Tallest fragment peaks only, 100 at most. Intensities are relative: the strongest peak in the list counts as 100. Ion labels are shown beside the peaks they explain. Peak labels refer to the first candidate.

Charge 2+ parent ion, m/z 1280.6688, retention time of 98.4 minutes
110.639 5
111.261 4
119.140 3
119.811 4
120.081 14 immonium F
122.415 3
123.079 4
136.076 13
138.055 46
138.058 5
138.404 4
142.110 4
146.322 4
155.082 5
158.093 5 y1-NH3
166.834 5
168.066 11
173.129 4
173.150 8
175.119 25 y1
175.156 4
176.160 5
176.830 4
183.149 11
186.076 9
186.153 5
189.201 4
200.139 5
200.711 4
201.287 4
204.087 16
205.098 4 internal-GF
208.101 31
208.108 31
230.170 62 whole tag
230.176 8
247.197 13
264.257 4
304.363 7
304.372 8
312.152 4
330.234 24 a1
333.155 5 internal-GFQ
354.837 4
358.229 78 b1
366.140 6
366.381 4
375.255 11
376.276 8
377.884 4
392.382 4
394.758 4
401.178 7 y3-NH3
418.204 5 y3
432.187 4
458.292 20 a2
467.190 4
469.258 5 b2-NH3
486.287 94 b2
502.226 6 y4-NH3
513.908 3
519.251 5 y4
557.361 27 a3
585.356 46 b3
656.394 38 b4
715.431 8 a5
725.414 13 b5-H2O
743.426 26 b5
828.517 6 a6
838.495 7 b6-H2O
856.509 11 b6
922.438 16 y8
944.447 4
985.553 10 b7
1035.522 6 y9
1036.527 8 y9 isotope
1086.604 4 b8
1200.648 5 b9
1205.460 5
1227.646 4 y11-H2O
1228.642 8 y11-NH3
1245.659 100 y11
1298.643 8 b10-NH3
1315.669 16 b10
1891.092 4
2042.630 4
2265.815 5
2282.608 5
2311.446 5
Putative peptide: [TMT6plex]-QQVASLETNDPILGFQATNER 0.99
Molecular formula: C107[13C]4H179N30[15N]O38
Calculated mass: 2559.3132 Da
Precursor error: +3.9 ppm
Bonds covered: 15 of 20
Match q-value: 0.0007
Organism: Homo sapiens
Residues the ladder does not order: P11-I12, G14-A17, N19-E20

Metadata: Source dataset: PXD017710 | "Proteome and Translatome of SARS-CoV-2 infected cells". The sample is from Homo sapiens. The enzyme used for digestion was trypsin. MS/MS on Q Exactive HF, fragmentation by HCD.